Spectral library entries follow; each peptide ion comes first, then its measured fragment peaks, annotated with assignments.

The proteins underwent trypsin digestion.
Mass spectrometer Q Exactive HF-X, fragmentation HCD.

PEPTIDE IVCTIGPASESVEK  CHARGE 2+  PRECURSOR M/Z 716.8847
100.381	4
119.084	4
120.083	6
127.125	4
129.104	16 <y1-H2O>
136.078	9
147.115	9 <y1>
169.136	5
173.095	7
175.122	7
178.056	9
185.168	72 <a2>
187.147	5 <internal-TI-CO>
200.143	6
201.091	9
201.126	9 <internal-VE-CO>
203.089	4 <internal-VC>
210.028	23
213.163	52 <b2>
215.142	4 <internal-TI>
217.139	6
228.137	5
229.121	6 <internal-VE>
248.164	6
266.057	4
272.127	4
283.144	6
300.141	9 <internal-CTI-H2O>
301.155	5
304.138	6 <internal-VCT>
316.173	14 <b3>
318.152	6 <internal-CTI>
358.165	6
365.226	4
372.197	7
373.191	4
375.177	5 <internal-CTIG>
389.227	5 <a4>
399.212	33 <b4-H2O>
417.223	27 <b4>
440.294	5
456.240	4
462.263	10 <y4>
463.254	5
472.259	4
474.251	6
502.316	5
512.301	8 <b5-H2O>
643.350	4
678.339	7 <y6>
698.392	6
699.374	8
707.357	5
707.866	7
846.432	44 <y8>
872.454	4
873.444	5
890.464	4
903.454	100 <y9>
955.584	19
1016.544	16 <y10>
1117.583	10 <y11>
1187.560	5
1220.599	46 <y12>
How sure: confident, 99%

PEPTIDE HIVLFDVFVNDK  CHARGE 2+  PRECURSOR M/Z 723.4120
110.073	48 <Imm-H>
120.083	16 <Imm-F>
129.104	12 <y1-H2O>
130.088	4 <y1-NH3>
136.078	13
138.068	7
147.115	10 <y1>
175.122	9
178.137	7
183.152	17
185.167	5 <internal-IV-CO>
211.147	17
213.163	5 <internal-IV>
223.158	100 <a2>
226.122	6
233.132	23
247.147	3 <internal-VF>
251.154	67 <b2>
261.127	21
261.161	3 <internal-LF>
262.145	7 <y2>
293.118	10
300.945	4
332.212	22 <b3-H2O>
350.223	18 <b3>
359.161	5 <y3-NH3>
362.175	6 <internal-FDV>
374.213	5
375.204	4
376.188	20 <y3>
390.170	28
390.217	11
392.184	5
461.245	7 <internal-DVFV>
463.309	7 <b4>
475.259	19 <y4>
489.241	19
503.251	8
503.302	8
574.331	11
602.358	17
603.353	6
622.329	14 <y5>
645.846	5
666.871	25
680.383	4
715.410	4
721.397	12 <y6>
725.407	6 <b6>
731.413	30
817.449	4
824.475	6 <b7>
830.436	4
836.422	6 <y7>
844.499	45
943.568	28
971.544	4 <b8>
983.498	10 <y8>
1072.616	26
1096.581	12 <y9>
1195.653	34 <y10>
1235.677	26
1308.744	6 <y11>
1332.739	6
How sure: fairly confident, 90%

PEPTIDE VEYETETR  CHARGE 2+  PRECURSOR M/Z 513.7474
101.073	5
102.057	9 <Imm-E>
110.073	5
116.073	3
117.105	3
129.104	19
130.088	5
136.064	15
136.078	29 <Imm-Y>
147.115	10
162.057	5
175.121	18 <y1>
183.116	5
187.147	4
197.108	3
201.126	69 <a2>
212.107	4
213.091	3
218.633	4
225.103	3
226.087	6
229.122	47 <b2>
243.113	5
244.097	4
247.112	4
261.161	4
265.123	11 <internal-EY-CO>
276.171	18 <y2>
286.155	4
288.208	12
293.119	6 <internal-EY>
300.927	8
309.126	4
312.056	4
326.150	4
327.136	9
329.666	6
386.221	16
392.193	3
394.216	6
395.203	5
405.218	4 <y3>
419.416	6
440.223	3
457.258	36
461.241	3
490.235	9
495.276	4
496.267	3
496.761	4
497.252	6
505.761	31
506.264	35 <y4>
554.269	6
561.270	3
572.288	32
617.299	6 <y5-H2O>
635.311	24 <y5>
670.314	7
685.367	13
786.420	11
798.375	100 <y6>
909.411	7 <y7-H2O>
927.422	26 <y7>
How sure: confident, 99%

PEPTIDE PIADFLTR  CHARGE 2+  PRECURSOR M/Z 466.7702
120.083	5 <Imm-F>
129.104	2
130.088	1
136.077	3
143.120	2
147.115	2
157.136	1 <internal-IA-CO>
158.095	1 <y1-NH3>
175.122	8 <y1>
183.152	100 <a2>
185.131	1 <internal-IA>
187.147	4 <internal-LT-CO>
199.183	2
211.147	22 <b2>
215.141	1 <internal-LT>
218.153	2
233.169	2
259.144	3 <y2-NH3>
276.171	3 <y2>
282.185	5 <b3>
300.926	1
302.088	1
319.116	2
331.240	1
334.146	4 <internal-ADF>
336.193	1
347.110	1
372.228	2 <y3-NH3>
376.141	2
389.255	3 <y3>
397.213	3 <b4>
404.134	1
421.163	1
447.231	2 <internal-IADF>
450.261	1
462.280	1
532.196	2
536.326	30 <y4>
591.328	2
634.327	1 <y5-NH3>
646.361	1
651.355	16 <y5>
671.387	2
690.404	2
704.378	1 <y6-H2O>
705.367	2 <y6-NH3>
706.386	3
718.399	3
722.393	100 <y6>
789.465	2
819.472	1
835.478	33 <y7>
How sure: confident, 99%

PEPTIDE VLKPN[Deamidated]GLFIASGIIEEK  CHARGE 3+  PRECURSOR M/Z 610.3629
120.083	80 <Imm-F>
129.104	80 <y1-H2O>
136.078	13
147.115	14 <y1>
157.136	18 <internal-IA-CO>
159.094	11
169.136	52
185.131	16 <internal-IA>
185.167	24 <a2>
197.131	32
199.183	9
213.164	11 <b2>
215.142	10 <internal-IE-CO>
230.132	8
233.168	14
242.189	13 <internal-LK>
243.137	8 <internal-IE>
244.169	9
258.123	17
258.149	12 <y2-H2O>
276.159	18 <y2>
300.918	13
300.961	8
326.176	11
329.185	9 <internal-IASG>
350.155	10
355.075	12
383.196	10 <internal-PN[Deamidated]GL>
387.193	17 <y3-H2O>
405.205	20 <y3>
421.769	12
441.203	14
478.309	7
511.294	16
512.278	8
518.289	36 <y4>
530.268	16 <internal-PN[Deamidated]GLF>
531.284	7
533.311	12
631.377	10 <y5>
644.368	8
658.363	33
680.383	30
688.398	44 <y6>
689.390	15
689.868	21
723.454	29 <b7>
731.413	11
757.427	8 <y7-H2O>
771.450	14
775.430	76 <y7>
779.446	9
781.443	11
799.445	13
809.455	8
828.471	10
846.469	100 <y8>
870.521	69 <b8>
894.484	19
941.544	11 <y9-H2O>
959.555	19 <y9>
983.609	10 <b9>
1023.526	47
1122.601	14
How sure: fairly confident, 90%